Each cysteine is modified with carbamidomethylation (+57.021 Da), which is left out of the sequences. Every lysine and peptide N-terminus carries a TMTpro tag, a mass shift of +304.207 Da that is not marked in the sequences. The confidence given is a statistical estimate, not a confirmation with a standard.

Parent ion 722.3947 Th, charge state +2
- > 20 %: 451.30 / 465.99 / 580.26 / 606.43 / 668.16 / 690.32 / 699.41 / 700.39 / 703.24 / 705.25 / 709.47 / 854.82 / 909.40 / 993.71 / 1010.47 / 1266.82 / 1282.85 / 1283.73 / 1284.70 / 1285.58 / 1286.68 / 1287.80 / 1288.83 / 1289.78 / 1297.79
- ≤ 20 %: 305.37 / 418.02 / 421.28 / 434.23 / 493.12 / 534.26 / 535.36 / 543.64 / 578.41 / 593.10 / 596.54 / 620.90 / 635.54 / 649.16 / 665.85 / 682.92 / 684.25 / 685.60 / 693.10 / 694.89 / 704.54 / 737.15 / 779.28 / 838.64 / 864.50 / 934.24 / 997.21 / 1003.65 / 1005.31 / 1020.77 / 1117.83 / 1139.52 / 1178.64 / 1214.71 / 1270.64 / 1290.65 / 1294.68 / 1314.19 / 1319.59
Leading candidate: ETAEEEK (confidence 0.90)
Formula: C49[13C]14H104N10[15N]4O23; Calculated monoisotopic mass: 1442.7750 Da; Cleavages seen: 6 of 6; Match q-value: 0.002; Protein match: Golgb1 protein (Golgb1, B2RWW2); Position in protein: 1901-1907; Organism: Mus musculus; Residues whose order the peaks leave open: none
Identified fragments: b1 at 434.23, y1 at 451.30, b2 at 535.36, a3 at 578.41, y2 at 580.26, b3 at 606.43, y3 at 709.47, y4 at 838.64, b5 at 864.50, y5 at 909.40, y6 at 1010.47

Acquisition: The specimen is from Mus musculus. Sample details: material: liver; mixed channels: liver from 8 mouse strains (129S1/SvImJ, A/J, C57BL/6J, CAST/EiJ, NOD/ShiLtJ, NZO/HlLtJ, PWK/PhJ, WSB/EiJ). Cleaved with trypsin. The measurements used Orbitrap Eclipse as the mass spectrometer and CID for fragmentation. Fragments were measured at unit resolution, so match them within 0.5 m/z.